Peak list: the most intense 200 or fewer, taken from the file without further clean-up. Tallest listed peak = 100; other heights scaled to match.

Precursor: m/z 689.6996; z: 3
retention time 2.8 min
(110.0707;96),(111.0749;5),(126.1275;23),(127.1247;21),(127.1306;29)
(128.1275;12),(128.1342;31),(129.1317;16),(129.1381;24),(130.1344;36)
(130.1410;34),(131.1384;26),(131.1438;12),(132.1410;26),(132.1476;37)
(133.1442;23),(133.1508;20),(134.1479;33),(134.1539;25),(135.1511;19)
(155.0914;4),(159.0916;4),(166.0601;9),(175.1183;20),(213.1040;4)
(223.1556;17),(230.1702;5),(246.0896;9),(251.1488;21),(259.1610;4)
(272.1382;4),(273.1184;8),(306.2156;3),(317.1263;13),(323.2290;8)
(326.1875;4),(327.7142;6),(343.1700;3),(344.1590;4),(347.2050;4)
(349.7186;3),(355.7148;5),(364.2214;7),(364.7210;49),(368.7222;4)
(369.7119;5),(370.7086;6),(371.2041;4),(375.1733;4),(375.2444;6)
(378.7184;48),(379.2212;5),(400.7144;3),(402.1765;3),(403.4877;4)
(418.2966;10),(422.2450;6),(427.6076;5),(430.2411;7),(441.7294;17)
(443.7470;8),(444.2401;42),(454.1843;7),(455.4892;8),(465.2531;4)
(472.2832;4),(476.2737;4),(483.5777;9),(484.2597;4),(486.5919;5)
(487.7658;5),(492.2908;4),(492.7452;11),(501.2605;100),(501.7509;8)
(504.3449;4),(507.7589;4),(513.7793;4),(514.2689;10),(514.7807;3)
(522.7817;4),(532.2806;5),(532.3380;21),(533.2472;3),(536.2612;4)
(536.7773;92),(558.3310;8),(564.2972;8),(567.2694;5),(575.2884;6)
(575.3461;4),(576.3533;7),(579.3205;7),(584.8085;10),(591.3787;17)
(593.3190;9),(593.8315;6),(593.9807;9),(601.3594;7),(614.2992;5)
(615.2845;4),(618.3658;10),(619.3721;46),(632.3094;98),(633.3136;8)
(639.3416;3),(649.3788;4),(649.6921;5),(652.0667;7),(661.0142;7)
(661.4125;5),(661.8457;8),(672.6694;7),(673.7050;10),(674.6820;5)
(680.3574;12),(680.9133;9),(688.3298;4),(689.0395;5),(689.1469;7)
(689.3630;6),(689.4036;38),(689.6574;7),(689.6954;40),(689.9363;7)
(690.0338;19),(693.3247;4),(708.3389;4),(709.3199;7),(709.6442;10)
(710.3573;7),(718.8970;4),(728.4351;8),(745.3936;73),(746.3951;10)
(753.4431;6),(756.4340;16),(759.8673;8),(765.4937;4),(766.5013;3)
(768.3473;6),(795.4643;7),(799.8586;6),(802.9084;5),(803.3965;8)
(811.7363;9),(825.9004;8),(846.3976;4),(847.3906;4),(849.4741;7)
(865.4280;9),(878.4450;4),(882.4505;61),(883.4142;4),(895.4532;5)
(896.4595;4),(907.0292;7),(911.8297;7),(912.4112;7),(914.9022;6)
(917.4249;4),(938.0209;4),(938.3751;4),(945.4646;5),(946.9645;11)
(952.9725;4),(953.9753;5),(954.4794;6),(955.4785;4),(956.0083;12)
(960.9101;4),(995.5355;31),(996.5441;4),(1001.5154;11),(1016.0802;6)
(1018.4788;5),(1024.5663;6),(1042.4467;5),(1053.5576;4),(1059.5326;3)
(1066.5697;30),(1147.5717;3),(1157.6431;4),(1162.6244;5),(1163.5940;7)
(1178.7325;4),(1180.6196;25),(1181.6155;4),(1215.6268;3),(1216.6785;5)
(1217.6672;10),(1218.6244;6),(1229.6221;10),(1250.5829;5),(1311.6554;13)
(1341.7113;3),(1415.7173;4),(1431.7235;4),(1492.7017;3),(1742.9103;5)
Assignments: 110.0707 is H immonium | 111.0749 is H immonium M+1 | 126.1275 is tag reporter | 127.1247 is tag reporter | 127.1306 is tag reporter | 128.1275 is tag reporter | 128.1342 is tag reporter | 129.1317 is tag reporter | 129.1381 is tag reporter | 130.1344 is tag reporter | 130.1410 is tag reporter | 131.1384 is tag reporter | 131.1438 is tag reporter | 132.1410 is tag reporter | 132.1476 is tag reporter | 133.1442 is tag reporter | 133.1508 is tag reporter | 134.1479 is tag reporter | 134.1539 is tag reporter | 135.1511 is tag reporter | 175.1183 is y1 | 223.1556 is internal-LH-CO | 246.0896 is internal-MN | 251.1488 is internal-LH | 272.1382 is y2-NH3 | 273.1184 is internal-GSQ | 317.1263 is internal-MNA | 343.1700 is y3-NH3 | 369.7119 is b4-H2O(2+) | 378.7184 is b4(2+) | 379.2212 is b4(2+) M+1 | 418.2966 is b1 | 441.7294 is y8(2+) | 444.2401 is b5(2+) | 454.1843 is internal-HMNA | 483.5777 is y13(3+) | 492.7452 is b6-NH3(2+) | 501.2605 is b6(2+) | 504.3449 is a2 | 532.3380 is b2 | 536.7773 is b7(2+) | 575.2884 is y5 | 584.8085 is b8-NH3(2+) | 591.3787 is a3 | 593.3190 is b8(2+) | 601.3594 is b3-H2O | 614.2992 is y6-H2O | 615.2845 is y6-NH3 | 619.3721 is b3 | 632.3094 is y6 | 633.3136 is y6 M+1 | 661.8457 is b9(2+) | 689.6954 is p(3+) | 690.0338 is p(3+) M+1 | 728.4351 is a4 | 745.3936 is y7 | 746.3951 is y7 M+1 | 756.4340 is b4 | 759.8673 is y14-NH3(2+) | 865.4280 is y8-NH3 | 882.4505 is y8 | 995.5355 is y9 | 996.5441 is y9 M+1 | 1001.5154 is b6 | 1066.5697 is y10 | 1163.5940 is y11-NH3 | 1180.6196 is y11 | 1181.6155 is y11 M+1 | 1311.6554 is y12
Sequence: (tmtpro)-LNSHMNALHLGSQANR
Certainty: secure
Also possible: none found
Mods: a TMTpro tag on the N-terminus; Molecular formula: C80[13C]7H144N28[15N]2O26S; Monoisotopic mass: 2066.0764 Da; Precursor error: +0.3 ppm; Share of listed intensity explained: 67%; Bonds covered: 12 of 15; From protein: Glucose-6-phosphate 1-dehydrogenase (G6PD, P11413); Measured neutral mass: 2066.077 Da; Residues the ladder does not order: S12-N15

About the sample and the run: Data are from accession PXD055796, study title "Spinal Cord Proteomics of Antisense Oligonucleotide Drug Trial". The sample was taken from Homo sapiens. The sample: run type: fraction series; material: spinal cord tissue; extract: high-pH reversed-phase peptide fraction; fraction: 06. Enzymatic digestion was performed using trypsin. Note that the data were acquired on Orbitrap Astral with HCD fragmentation.